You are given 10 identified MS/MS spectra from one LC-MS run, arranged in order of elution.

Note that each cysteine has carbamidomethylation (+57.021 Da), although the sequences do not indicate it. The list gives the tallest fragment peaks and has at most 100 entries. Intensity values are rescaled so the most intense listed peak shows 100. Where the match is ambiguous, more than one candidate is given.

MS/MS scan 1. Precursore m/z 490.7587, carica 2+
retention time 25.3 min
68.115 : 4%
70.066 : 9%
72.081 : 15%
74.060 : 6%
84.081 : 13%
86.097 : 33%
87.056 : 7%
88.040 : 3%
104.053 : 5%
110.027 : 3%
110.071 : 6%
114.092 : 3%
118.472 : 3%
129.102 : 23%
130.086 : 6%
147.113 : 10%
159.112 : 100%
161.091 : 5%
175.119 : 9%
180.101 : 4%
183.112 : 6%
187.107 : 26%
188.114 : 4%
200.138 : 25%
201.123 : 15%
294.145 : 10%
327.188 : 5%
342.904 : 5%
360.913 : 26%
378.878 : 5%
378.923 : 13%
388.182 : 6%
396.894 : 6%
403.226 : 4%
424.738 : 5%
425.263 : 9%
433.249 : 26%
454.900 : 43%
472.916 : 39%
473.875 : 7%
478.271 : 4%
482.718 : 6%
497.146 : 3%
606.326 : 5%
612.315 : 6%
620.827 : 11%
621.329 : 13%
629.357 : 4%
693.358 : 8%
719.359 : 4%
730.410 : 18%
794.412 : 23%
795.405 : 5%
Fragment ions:
y1 +K	147.113
y2 +M(+15.99)	294.145
y4 +AI	478.271
y5 +Q	606.326
y6 +S	693.358
y7 +T	794.412
b2 +SV	187.107
y1-H2O	129.102
y1-NH3	130.086
y6-CH4SO	629.357
y7-CH4SO	730.410
a2	159.112
TSQA internal	388.182
imm(V)	72.081
imm(T)	74.060
imm(K-NH3)	84.081
imm(L/I)	86.097
imm(M)	104.053
Suggested sequence: SVTSQAIM(+15.99)K 0.99
Precursor mass error: +2.1 ppm
Protein match: Oligopeptide ABC transporter ATP-binding protein (BATR1942_03365, A0ABM5LUV5)
Position in protein: 48-56
Organism: Bacillus atrophaeus

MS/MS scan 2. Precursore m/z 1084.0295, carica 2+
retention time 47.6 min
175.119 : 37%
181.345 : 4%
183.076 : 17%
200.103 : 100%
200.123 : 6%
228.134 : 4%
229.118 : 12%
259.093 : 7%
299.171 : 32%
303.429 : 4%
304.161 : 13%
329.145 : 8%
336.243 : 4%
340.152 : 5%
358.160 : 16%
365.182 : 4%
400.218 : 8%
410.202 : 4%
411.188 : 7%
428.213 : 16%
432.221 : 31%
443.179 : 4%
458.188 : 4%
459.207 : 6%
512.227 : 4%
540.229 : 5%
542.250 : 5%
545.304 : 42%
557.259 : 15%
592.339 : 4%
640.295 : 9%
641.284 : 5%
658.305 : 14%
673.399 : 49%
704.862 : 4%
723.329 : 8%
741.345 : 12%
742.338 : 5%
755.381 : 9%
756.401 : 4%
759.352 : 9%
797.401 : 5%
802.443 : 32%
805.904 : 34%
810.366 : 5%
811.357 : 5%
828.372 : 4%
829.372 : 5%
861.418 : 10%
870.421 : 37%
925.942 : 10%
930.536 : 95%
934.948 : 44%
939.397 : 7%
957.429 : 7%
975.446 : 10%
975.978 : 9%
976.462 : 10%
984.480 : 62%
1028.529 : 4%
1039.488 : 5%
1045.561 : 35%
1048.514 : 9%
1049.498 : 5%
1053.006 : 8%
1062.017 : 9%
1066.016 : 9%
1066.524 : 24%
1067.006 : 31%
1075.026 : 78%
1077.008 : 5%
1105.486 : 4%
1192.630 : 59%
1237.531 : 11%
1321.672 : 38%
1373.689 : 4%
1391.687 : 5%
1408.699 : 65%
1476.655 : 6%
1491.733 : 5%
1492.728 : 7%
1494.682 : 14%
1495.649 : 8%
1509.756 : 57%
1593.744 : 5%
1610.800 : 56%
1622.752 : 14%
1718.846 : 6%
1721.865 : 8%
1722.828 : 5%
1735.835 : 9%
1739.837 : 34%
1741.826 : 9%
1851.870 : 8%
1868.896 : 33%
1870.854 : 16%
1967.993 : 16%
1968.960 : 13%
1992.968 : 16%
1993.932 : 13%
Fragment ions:
y1 +R	175.119
y2 +E	304.161
y3 +Q	432.221
y4 +L	545.304
y5 +K	673.399
y6 +E	802.443
y7 +K	930.536
y8 +D	1045.561
y9 +F	1192.630
y10 +E	1321.672
y11 +S	1408.699
y11^2	704.862
y12 +T	1509.756
y12^2	755.381
y13 +T	1610.800
y13^2	805.904
y14 +E	1739.837
y14^2	870.421
y15 +E	1868.896
y15^2	934.948
y16^2 +V	984.480
y17^2 +Q	1048.514
b2 +AQ	200.103
b3 +V	299.171
b4 +E	428.213
b5 +E	557.259
b6 +T	658.305
b7 +T	759.352
b11	1237.531
b14 +KEK	1622.752
b15 +L	1735.835
y8-NH3	1028.529
y11-NH3	1391.687
y12-H2O	1491.733
y12-NH3	1492.728
y14-NH3	1722.828
y14-H2O^2	861.418
y15-NH3	1851.870
y15-H2O^2	925.942
b2-NH3	183.076
b4-H2O	410.202
b4-NH3	411.188
b5-NH3	540.229
b6-H2O	640.295
b6-NH3	641.284
b7-H2O	741.345
b8-H2O	828.372
b13-H2O	1476.655
a4	400.218
p-H2O^2	1075.026
QV internal	228.134
VE internal	229.118
EE internal	259.093
VEE-H2O internal	340.152
VEE internal	358.160
VEET internal	459.207
Suggested sequence: AQVEETTSEFDKEKLQER 0.99
Precursor mass error: +0.2 ppm
Protein match: Chaperonin GroEL (groEL, A0ABM5LTA9)
Position in protein: 349-366
Organism: Bacillus atrophaeus

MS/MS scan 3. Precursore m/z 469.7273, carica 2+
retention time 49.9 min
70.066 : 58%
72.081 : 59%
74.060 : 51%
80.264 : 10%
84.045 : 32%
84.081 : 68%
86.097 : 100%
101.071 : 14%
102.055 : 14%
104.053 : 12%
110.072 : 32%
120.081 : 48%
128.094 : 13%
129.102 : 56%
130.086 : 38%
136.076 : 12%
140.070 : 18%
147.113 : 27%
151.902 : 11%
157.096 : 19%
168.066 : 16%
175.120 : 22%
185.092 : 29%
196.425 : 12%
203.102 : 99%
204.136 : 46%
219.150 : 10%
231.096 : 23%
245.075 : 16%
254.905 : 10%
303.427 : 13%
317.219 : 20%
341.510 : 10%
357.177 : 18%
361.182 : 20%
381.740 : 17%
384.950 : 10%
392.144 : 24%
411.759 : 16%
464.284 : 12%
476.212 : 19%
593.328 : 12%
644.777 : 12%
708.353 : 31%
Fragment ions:
y1 +K	147.113
y2 +G	204.136
y3 +L	317.219
y4 +F	464.284
y5 +E	593.328
y6 +D	708.353
b2 +TE	231.096
y1-H2O	129.102
y1-NH3	130.086
a1	74.060
a2	203.102
ED internal	245.075
DEF internal	392.144
imm(E-H2O)	84.045
imm(K-NH3)	84.081
imm(L/I)	86.097
imm(E)	102.055
imm(F)	120.081
Suggested sequence: TEDEFLGK 0.99
Precursor mass error: +0.8 ppm
Protein match: Phosphotransferase (BATR1942_15470, A0ABN3ZG24)
Position in protein: 119-126
Organism: Bacillus atrophaeus

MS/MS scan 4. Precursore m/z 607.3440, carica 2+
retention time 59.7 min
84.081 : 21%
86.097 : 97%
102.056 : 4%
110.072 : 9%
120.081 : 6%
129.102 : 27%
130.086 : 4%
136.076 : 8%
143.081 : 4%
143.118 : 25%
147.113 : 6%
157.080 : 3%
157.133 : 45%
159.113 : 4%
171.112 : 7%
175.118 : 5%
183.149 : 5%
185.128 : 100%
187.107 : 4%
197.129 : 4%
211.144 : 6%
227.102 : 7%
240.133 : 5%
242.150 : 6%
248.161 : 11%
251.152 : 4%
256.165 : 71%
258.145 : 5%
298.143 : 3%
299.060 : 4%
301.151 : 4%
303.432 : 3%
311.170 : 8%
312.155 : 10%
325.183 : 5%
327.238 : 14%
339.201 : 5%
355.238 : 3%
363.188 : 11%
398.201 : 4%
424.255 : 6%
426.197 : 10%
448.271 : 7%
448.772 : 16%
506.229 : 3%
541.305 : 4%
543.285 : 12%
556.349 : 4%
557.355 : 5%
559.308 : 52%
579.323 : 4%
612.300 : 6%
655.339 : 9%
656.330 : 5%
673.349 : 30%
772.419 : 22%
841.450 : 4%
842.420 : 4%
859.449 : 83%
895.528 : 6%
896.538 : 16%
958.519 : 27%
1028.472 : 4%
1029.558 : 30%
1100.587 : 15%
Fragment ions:
y1 +K	147.113
y2 +T	248.161
y3 +D	363.188
y5 +PV	559.308
y6 +N	673.349
y7 +V	772.419
y8 +S	859.449
y9 +V	958.519
y10 +A	1029.558
y11 +A	1100.587
b2 +IA	185.128
b3 +A	256.165
b4 +V	355.238
y1-H2O	129.102
y1-NH3	130.086
y5-H2O	541.305
y6-H2O	655.339
y6-NH3	656.330
y8-H2O	841.450
y8-NH3	842.420
b5-H2O	424.255
a2	157.133
a4	327.238
AA internal	143.081
AV-CO internal	143.118
VS-CO internal	159.113
AV internal	171.112
VS internal	187.107
PV internal	197.129
AVS-H2O internal	240.133
AAV internal	242.150
AVS internal	258.145
SVN internal	301.151
VNP internal	311.170
PVD internal	312.155
SVNP internal	398.201
NPVD internal	426.197
imm(K-NH3)	84.081
imm(L/I)	86.097
Suggested sequence: IAAVSVNPVDTK 0.99
Precursor mass error: +1.7 ppm
Protein match: Zinc-type alcohol dehydrogenase-like protein (BATR1942_01760, A0ABM5LU97)
Position in protein: 37-48
Organism: Bacillus atrophaeus

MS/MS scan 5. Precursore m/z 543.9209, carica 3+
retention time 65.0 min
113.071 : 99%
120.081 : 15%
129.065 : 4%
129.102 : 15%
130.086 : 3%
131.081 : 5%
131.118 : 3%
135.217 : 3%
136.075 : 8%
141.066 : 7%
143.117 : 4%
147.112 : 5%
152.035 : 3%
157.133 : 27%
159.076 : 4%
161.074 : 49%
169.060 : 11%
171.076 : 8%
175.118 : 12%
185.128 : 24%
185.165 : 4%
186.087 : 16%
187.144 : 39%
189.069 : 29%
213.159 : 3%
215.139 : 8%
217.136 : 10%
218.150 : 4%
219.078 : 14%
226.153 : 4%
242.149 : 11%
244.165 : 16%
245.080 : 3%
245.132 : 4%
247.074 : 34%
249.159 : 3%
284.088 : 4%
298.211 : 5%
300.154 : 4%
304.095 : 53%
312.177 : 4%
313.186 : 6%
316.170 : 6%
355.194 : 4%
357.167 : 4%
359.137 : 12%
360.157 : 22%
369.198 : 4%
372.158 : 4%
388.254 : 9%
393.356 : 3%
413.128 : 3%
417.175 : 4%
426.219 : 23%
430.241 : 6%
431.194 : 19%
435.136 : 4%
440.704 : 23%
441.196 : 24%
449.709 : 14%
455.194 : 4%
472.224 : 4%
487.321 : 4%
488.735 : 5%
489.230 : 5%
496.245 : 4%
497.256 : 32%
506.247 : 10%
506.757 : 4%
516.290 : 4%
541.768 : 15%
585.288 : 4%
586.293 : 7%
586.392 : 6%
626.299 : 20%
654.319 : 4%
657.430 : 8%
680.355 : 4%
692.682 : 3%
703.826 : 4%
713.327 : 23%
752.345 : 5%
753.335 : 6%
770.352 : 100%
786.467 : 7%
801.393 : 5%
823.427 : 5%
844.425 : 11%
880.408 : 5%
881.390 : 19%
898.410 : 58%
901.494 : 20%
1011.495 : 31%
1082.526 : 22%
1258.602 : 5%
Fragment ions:
y1 +R	175.118
y2 +H	312.177
y3 +G	369.198
y4 +G	426.219
y5 +A	497.256
y6 +E	626.299
y7 +S	713.327
y7^2	357.167
y8 +G	770.352
y9 +Q	898.410
y9^2	449.709
y10 +L	1011.495
y10^2	506.247
y11 +A	1082.526
y11^2	541.768
b2 +GM	189.069
b3 +D	304.095
b4 +M	435.136
y8-H2O	752.345
y9-H2O	880.408
y9-NH3	881.390
y9-H2O^2	440.704
y9-NH3^2	441.196
a2	161.074
AG internal	129.065
IA-CO internal	157.133
IA internal	185.128
QG internal	186.087
MI-CO internal	217.136
MD-CO internal	219.078
LQ internal	242.149
MI internal	245.132
MD internal	247.074
IAL internal	298.211
ALQ internal	313.186
MIA internal	316.170
DMI internal	360.157
DMIA internal	431.194
Suggested sequence: GMDMIALQGSEAGGHR 0.99
Precursor mass error: +0.6 ppm
Protein match: Probable nitronate monooxygenase (BATR1942_13470, A0ABN3ZDC5)
Position in protein: 164-179
Organism: Bacillus atrophaeus

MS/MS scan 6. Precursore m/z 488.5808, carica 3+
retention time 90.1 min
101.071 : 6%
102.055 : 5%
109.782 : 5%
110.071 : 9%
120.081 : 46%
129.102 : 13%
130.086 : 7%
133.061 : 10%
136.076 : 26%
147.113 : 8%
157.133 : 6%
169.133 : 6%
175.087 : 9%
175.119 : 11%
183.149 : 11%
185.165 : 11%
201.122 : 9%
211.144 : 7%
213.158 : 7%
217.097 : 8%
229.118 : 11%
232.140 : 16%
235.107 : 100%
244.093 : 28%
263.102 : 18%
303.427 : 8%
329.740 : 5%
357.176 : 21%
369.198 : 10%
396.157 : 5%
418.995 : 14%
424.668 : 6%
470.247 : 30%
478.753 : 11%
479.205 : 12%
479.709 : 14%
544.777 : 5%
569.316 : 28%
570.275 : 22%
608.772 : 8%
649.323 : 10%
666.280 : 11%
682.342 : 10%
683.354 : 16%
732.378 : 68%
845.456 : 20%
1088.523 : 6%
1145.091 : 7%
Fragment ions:
y1 +R	175.119
y2 +G	232.140
y3 +H	369.198
y4 +T	470.247
y5 +V	569.316
y6 +Y	732.378
y7 +I	845.456
y9^2 +DQ	544.777
b2 +DF	263.102
y8-NH3^2	478.753
a2	235.107
VT internal	201.122
ID internal	229.118
DQ internal	244.093
IDQ internal	357.176
imm(Q)	101.071
imm(H)	110.071
imm(F)	120.081
imm(Y)	136.076
Suggested sequence: DFIDQIYVTHGR 0.99
Precursor mass error: +0.1 ppm
Protein match: 3-oxoacyl-(Acyl-carrier-protein) reductase (BATR1942_00935, A0ABM5LTX5)
Position in protein: 65-76
Organism: Bacillus atrophaeus

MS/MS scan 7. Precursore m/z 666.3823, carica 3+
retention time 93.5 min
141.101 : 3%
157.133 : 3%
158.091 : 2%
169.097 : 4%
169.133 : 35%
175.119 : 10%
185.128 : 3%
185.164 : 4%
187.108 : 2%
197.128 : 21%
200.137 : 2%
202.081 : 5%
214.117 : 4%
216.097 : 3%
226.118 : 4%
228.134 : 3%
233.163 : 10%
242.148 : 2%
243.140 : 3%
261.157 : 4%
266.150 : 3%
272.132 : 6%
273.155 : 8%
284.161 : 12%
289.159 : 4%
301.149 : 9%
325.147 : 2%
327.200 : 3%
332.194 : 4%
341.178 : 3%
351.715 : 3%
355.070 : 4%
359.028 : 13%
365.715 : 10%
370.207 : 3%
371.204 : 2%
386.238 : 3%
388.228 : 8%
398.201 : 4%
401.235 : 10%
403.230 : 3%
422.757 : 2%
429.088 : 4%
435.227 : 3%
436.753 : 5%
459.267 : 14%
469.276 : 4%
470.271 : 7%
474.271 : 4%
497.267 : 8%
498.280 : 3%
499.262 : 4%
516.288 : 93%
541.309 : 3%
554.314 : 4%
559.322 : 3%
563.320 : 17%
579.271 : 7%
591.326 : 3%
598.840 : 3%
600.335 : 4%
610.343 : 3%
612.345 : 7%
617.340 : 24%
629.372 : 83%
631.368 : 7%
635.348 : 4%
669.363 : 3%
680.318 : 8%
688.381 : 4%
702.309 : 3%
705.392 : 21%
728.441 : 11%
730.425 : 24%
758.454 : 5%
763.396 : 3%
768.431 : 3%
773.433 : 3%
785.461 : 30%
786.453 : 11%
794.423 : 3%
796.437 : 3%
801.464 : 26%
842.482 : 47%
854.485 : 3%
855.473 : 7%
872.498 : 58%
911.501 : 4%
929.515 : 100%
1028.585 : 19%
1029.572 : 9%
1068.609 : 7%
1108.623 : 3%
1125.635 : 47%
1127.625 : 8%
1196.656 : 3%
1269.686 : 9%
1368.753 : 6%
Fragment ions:
y1 +R	175.119
y2 +N	289.159
y3 +V	388.228
y4 +A	459.267
y5 +G	516.288
y6 +I	629.372
y7 +V	728.441
y8 +G	785.461
y9 +G	842.482
y10 +S	929.515
y11 +V	1028.585
y12 +P	1125.635
y12^2	563.320
y13^2 +A	598.840
b5	470.271
b6 +F	617.340
b7 +L	730.425
b7^2	365.715
b8 +A	801.464
b8^2	401.235
b9 +A	872.498
b9^2	436.753
b11 +PV	1068.609
b14 +SGG	1269.686
b14^2	635.348
b15 +V	1368.753
y1-NH3	158.091
y2-NH3	272.132
y3-NH3	371.204
y5-NH3	499.262
y6-NH3	612.345
y8-NH3	768.431
y10-H2O	911.501
y12-H2O^2	554.314
b2-NH3	226.118
b9-H2O	854.485
b9-NH3	855.473
AP-CO internal	141.101
LA-CO internal	157.133
AP internal	169.097
PV-CO internal	169.133
LA internal	185.128
VS internal	187.108
PV internal	197.128
SGG internal	202.081
VN internal	214.117
GVA internal	228.134
IGA internal	242.148
PVS-H2O internal	266.150
PVS internal	284.161
VSGG internal	301.149
GGVI internal	327.200
AFL internal	332.194
PVSGG internal	398.201
AFLA internal	403.230
Suggested sequence: NKGVAFLAAPVSGGVIGAVNR 0.99
Precursor mass error: +1.6 ppm
Protein match: 3-hydroxyisobutyrate dehydrogenase (BATR1942_02815, A0ABM5LUM6)
Position in protein: 111-131
Organism: Bacillus atrophaeus

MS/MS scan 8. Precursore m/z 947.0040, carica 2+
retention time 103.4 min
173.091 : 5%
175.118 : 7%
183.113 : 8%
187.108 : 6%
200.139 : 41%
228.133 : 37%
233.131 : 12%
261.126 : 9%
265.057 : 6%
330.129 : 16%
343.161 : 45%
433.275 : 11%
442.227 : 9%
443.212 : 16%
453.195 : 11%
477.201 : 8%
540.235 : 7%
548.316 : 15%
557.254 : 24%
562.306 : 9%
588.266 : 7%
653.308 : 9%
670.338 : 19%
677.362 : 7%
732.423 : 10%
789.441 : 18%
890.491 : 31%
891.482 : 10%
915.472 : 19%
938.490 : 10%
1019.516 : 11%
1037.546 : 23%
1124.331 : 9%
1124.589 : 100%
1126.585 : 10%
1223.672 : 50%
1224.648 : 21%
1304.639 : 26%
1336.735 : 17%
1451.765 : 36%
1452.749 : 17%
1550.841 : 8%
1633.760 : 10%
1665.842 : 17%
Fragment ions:
y4	433.275
y7 +GIE	732.423
y8 +G	789.441
y9 +T	890.491
y10 +F	1037.546
y11 +S	1124.589
y12 +V	1223.672
y13 +L	1336.735
y14 +D	1451.765
y15 +V	1550.841
y16 +D	1665.842
b2 +NI	228.133
b3 +D	343.161
b4 +V	442.227
b5 +D	557.254
b6 +L	670.338
b5-NH3	540.235
b6-NH3	653.308
a2	200.139
p-NH3^2	938.490
VS internal	187.108
DVD internal	330.129
IDVD internal	443.212
Suggested sequence: NIDVDLVSFTGGIETGKK 0.99
Precursor mass error: +2.3 ppm
Protein match: Betaine-aldehyde dehydrogenase (BATR1942_13345, A0ABM5M0A5)
Position in protein: 217-234
Organism: Bacillus atrophaeus
Likely co-fragmented peptide: M(+15.99)LSEIGEVENVEPYIR (2+, m/z 947.47): y1 175.118, b2 261.126, b4 477.201, y4 548.316, y5 677.362, y8 1019.516, y11 1304.639

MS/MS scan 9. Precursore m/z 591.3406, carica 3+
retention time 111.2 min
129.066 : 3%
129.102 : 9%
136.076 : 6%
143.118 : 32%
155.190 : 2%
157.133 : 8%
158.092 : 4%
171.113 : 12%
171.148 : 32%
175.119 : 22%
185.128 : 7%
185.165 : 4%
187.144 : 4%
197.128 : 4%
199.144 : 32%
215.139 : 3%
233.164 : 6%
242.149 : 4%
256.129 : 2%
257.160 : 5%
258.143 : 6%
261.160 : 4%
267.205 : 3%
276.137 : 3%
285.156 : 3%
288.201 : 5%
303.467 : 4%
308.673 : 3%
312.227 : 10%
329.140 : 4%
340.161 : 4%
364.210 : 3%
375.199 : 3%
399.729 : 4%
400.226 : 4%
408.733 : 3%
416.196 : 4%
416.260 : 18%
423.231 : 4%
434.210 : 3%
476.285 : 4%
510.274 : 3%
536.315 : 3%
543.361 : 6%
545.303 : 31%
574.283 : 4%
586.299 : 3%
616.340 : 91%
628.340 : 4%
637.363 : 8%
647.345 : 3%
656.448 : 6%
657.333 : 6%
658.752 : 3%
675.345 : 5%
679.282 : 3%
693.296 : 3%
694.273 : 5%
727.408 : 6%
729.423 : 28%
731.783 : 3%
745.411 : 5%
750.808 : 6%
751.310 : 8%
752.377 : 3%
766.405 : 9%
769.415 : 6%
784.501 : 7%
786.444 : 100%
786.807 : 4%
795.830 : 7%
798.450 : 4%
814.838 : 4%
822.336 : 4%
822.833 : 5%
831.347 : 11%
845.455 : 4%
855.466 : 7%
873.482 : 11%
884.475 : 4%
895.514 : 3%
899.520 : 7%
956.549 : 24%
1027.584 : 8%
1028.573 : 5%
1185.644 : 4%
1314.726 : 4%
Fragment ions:
y1 +R	175.119
y2 +L	288.201
y3 +Q	416.260
y4 +E	545.303
y5 +A	616.340
y5^2	308.673
y6 +I	729.423
y7 +G	786.444
y8 +I	899.520
y9 +G	956.549
y10 +A	1027.584
y12 +GT	1185.644
b2 +VV	199.144
b3 +I	312.227
b10	873.482
y1-NH3	158.092
y7-NH3	769.415
b8-H2O	727.408
b9-H2O	798.450
b10-H2O	855.466
a2	171.148
GA internal	129.066
GI-CO internal	143.118
IA-CO internal	157.133
GI internal	171.113
IA internal	185.128
IF-CO internal	233.164
QL internal	242.149
IF internal	261.160
Suggested sequence: VVIFGAGTAGIGIAEQLR 0.99
Precursor mass error: +0.4 ppm
Protein match: Malate dehydrogenase (BATR1942_12745, A0ABM5M063)
Position in protein: 301-318
Organism: Bacillus atrophaeus

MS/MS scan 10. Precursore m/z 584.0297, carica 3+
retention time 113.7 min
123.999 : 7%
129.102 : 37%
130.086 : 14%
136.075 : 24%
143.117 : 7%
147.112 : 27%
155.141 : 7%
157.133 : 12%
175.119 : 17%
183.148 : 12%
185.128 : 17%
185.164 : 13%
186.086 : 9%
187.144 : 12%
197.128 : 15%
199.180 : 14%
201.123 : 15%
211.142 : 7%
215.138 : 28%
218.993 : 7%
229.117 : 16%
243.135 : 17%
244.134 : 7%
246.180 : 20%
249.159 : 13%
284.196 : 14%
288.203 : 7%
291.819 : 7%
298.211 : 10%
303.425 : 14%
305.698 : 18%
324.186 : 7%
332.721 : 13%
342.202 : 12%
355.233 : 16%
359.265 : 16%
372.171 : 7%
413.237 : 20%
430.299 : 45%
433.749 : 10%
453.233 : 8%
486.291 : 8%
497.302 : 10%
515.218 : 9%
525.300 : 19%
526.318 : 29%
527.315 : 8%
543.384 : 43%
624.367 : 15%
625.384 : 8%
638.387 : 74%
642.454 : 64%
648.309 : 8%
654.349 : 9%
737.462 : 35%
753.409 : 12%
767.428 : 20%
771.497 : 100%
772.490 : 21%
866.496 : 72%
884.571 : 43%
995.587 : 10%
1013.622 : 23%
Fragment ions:
y1 +K	147.112
y2 +V	246.180
y3 +L	359.265
y4 +A	430.299
y5 +I	543.384
y6 +V	642.454
y7 +E	771.497
y8 +I	884.571
y9 +E	1013.622
b2 +LP	211.142
b5 +KDA	525.300
b6 +L	638.387
b7 +V	737.462
b8 +E	866.496
b8^2	433.749
y1-H2O	129.102
y1-NH3	130.086
a2	183.148
AL-CO internal	157.133
AL internal	185.128
VE-CO internal	201.123
EI-CO internal	215.138
VE internal	229.117
EI internal	243.135
ALV internal	284.196
IAL internal	298.211
LVE internal	342.202
ALVE internal	413.237
PKDALV internal	624.367
Suggested sequence: LPKDALVEIEVIALVK 0.99
Precursor mass error: +1.2 ppm
Protein match: Translation initiation inhibitor (BATR1942_18850, A0ABM5M3H0)
Position in protein: 110-125
Organism: Bacillus atrophaeus

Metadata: Taxonomy: Bacillus atrophaeus ATCC 9372. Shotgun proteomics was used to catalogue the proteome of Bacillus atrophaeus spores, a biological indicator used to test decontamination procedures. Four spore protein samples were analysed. Experimental condition: strain: ATCC 9372; material: spores; extract: SDS-PAGE single band, trypsin digest. Proteins were digested with trypsin. Recorded on Q Exactive HF.